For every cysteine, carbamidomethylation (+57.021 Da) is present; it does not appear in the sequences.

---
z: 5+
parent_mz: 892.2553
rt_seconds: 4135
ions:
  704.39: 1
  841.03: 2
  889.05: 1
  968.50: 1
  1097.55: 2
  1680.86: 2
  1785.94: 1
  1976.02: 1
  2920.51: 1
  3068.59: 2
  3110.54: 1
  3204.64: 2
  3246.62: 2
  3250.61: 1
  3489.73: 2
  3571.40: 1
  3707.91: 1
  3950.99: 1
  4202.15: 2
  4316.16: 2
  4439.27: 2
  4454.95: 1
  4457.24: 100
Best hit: AADHIGSVHHEVHFTVQEGLDAIRDVIYHLETYDVTTIR (low, 60%)
Precursor neutral mass: 4456.240 Da
Ion assignments: 704.39 is y6, 968.50 is y8, 1097.55 is y9, 2920.51 is y25, 3204.64 is y27, 3110.54 is b28, 1680.86 is b30++, 3489.73 is b31, 1976.02 is y16-H2O, 3950.99 is b35-NH3, 4457.24 is precursor

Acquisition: The sample derives from Chryseobacterium nematophagum. The sample: material: culture supernatant (secreted proteins); time: overnight culture; extract: TCA precipitation. Digested with trypsin. Mass spectrometer used: timsTOF HT.